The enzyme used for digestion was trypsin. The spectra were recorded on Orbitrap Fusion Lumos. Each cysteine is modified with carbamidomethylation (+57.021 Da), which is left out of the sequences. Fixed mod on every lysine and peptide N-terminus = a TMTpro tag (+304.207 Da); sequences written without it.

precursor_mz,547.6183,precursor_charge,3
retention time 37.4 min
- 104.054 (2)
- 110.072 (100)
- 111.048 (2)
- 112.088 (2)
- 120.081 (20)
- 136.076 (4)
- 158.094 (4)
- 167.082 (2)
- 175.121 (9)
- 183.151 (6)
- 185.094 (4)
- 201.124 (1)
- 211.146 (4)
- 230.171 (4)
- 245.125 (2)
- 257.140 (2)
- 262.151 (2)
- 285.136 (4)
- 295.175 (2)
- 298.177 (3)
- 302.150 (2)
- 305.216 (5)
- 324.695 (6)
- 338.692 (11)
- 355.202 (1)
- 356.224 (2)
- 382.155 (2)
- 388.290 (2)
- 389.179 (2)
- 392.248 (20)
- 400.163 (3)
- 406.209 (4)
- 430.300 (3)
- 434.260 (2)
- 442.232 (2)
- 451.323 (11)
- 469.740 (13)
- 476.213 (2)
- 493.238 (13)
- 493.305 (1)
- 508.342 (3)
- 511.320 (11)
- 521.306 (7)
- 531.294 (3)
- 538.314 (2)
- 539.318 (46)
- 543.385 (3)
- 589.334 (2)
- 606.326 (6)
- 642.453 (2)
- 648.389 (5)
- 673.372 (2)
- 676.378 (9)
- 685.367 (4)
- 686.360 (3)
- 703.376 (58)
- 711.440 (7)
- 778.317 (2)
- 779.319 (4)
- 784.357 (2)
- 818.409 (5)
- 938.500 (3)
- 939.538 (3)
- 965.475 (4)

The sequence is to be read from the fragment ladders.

The 3+ precursor ion, m/z 547.6183, has neutral mass 1639.833 Da.

y ladder (C-terminus first), start = water + proton (19.018):
y1 175.121: +156.103 = R
y2 262.151: +87.030 = S
y4 406.209: +144.058 = possibly G + S
y5 493.238: +87.029 = S
y6 606.326: +113.088 = L/I
y7 703.376: +97.050 = P
y8 818.409: +115.033 = D
y9 965.475: +147.066 = F
Delta (MH+ - last y): 675.37 = a gap of unknown composition

Here is the b series, read from the N-terminus and starting from a proton (1.007):
b1 392.248: +391.241 = S with the terminal +304.21
b2 539.318: +147.070 = F
b3 676.378: +137.060 = H

That gives SFHFDPLS[144.058]SR; these steps do not settle the rest. L is written for L/I.

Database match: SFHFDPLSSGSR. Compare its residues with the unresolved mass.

144.058: SG, 144.053 by calculation
The peptide's calculated mass is 1639.828 Da.

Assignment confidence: very strong
Assigned peaks:
H immonium	110.07
R-NH3 immonium	112.09
F immonium	120.08
y1-NH3	158.09
y1	175.12
PL-CO internal	183.15
LS internal	201.12
PL internal	211.15
y2-NH3	245.13
FH-CO internal	257.14
y2	262.15
FH internal	285.14
PLS internal	298.18
y3-NH3	302.15
intact tag	305.22
b3++	338.69
y4-NH3	389.18
b1	392.25
HFD internal	400.16
y4	406.21
PLSSG internal	442.23
b5++	469.74
y5-NH3	476.21
y5	493.24
a2	511.32
b2-H2O	521.31
b2	539.32
y6	606.33
a3	648.39
b3	676.38
y7-H2O	685.37
y7-NH3	686.36
y7	703.38
y8	818.41
y9	965.48